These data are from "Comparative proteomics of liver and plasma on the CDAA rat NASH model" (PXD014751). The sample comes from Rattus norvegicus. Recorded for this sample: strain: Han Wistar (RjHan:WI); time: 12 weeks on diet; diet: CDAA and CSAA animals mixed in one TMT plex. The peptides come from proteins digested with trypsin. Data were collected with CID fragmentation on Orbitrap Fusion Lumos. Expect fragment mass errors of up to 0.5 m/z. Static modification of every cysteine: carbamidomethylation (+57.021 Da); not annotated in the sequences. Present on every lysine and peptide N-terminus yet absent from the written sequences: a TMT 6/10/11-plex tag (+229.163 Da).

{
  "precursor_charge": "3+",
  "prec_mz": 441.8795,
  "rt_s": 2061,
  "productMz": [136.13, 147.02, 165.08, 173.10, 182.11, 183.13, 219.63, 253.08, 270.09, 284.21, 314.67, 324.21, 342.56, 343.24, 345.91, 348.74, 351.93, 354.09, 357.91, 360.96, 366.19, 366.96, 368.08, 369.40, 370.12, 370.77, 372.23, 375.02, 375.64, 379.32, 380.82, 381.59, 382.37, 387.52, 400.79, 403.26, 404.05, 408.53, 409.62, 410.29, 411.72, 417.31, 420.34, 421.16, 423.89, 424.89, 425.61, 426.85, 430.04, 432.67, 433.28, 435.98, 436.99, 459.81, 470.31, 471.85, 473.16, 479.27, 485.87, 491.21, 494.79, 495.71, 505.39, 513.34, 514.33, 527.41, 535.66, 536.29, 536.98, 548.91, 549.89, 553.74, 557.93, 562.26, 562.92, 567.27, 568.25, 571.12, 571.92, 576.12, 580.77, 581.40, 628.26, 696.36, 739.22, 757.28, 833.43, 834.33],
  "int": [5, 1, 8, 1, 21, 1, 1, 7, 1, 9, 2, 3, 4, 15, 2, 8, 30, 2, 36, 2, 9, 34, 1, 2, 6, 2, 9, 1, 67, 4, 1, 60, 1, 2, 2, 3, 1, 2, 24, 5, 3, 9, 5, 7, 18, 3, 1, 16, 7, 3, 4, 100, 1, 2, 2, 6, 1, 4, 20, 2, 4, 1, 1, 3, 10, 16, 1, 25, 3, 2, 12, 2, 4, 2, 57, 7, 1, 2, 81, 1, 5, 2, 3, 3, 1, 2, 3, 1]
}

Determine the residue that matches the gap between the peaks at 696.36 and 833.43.
Spacing 137.07 -> histidine (H), residue mass 137.06.

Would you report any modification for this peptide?
No, none to report.

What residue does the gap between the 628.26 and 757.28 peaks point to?
Measured gap 129.02 versus residue mass 129.04: a match to glutamate (E).

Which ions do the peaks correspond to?
136.13,Imm-Y
182.11,y1
253.08,y2
284.21,b3(2+)
314.67,y5(2+)
348.74,b4(2+)
357.91,b7(3+)
366.96,b1
368.08,b1 M+1
379.32,y6(2+)
381.59,b8(3+)
410.29,a2
417.31,b5(2+)
420.34,b2-H2O
435.98,parent-H2O(3+)
479.27,y8(2+)
485.87,b6(2+)
491.21,y4
527.41,b7-H2O(2+)
536.29,b7(2+)
562.92,b8-H2O(2+)
567.27,b3
568.25,b3 M+1
571.92,b8(2+)
628.26,y5
696.36,b4
757.28,y6
833.43,b5
834.33,b5 M+1

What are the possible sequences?
HAEEHHTAY
Confidence: high, 99%

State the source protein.
Murinoglobulin-1 (Mug1, Q03626), residues 439 to 447.

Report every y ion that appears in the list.
y1, y2, y4, y5, y6 and y8.

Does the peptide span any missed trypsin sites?
There are none.